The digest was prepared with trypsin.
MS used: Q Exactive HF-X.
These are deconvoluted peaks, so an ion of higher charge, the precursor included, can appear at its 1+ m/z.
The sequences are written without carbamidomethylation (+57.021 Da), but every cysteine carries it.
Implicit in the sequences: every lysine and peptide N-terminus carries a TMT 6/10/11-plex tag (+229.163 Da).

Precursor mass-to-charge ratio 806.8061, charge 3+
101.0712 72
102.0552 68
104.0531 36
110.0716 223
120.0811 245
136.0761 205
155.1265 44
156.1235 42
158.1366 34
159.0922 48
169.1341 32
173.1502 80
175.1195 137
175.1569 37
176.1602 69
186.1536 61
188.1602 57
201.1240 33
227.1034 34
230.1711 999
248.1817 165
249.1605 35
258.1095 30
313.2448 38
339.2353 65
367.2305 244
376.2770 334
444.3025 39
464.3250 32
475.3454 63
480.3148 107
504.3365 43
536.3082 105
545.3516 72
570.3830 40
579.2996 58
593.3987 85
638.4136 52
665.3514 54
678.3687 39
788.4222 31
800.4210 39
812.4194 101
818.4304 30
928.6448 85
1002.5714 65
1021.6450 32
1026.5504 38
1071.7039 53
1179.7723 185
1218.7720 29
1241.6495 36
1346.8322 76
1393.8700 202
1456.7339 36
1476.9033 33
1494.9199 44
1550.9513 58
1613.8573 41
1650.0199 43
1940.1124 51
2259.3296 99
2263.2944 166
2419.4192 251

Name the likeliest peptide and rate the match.
HILLKDVDTIFECK
Confidence: near certain
Other candidates: none in contention

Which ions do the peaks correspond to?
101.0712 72 unknown
102.0552 68 imm E
104.0531 36 unknown
110.0716 223 imm H
120.0811 245 imm F
136.0761 205 unknown
155.1265 44 unknown
156.1235 42 unknown
158.1366 34 unknown
159.0922 48 unknown
169.1341 32 unknown
173.1502 80 unknown
175.1195 137 unknown
175.1569 37 unknown
176.1602 69 unknown
186.1536 61 unknown
188.1602 57 unknown
201.1240 33 unknown
227.1034 34 unknown
230.1711 999 intact tag
248.1817 165 unknown
249.1605 35 unknown
258.1095 30 unknown
313.2448 38 unknown
339.2353 65 a1
367.2305 244 b1
376.2770 334 y1
444.3025 39 unknown
464.3250 32 unknown
475.3454 63 unknown
480.3148 107 b2
504.3365 43 unknown
536.3082 105 y2
545.3516 72 unknown
570.3830 40 unknown
579.2996 58 unknown
593.3987 85 b3
638.4136 52 unknown
665.3514 54 y3
678.3687 39 unknown
788.4222 31 unknown
800.4210 39 unknown
812.4194 101 y4
818.4304 30 unknown
928.6448 85 unknown
1002.5714 65 unknown
1021.6450 32 unknown
1026.5504 38 y6
1071.7039 53 unknown
1179.7723 185 unknown
1218.7720 29 unknown
1241.6495 36 unknown
1346.8322 76 unknown
1393.8700 202 unknown
1456.7339 36 unknown
1476.9033 33 unknown
1494.9199 44 unknown
1550.9513 58 unknown
1613.8573 41 unknown
1650.0199 43 unknown
1940.1124 51 unknown
2259.3296 99 unknown
2263.2944 166 unknown
2419.4192 251 unknown

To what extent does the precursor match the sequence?
Theory gives m/z 806.8060; the error is then +0.2 ppm.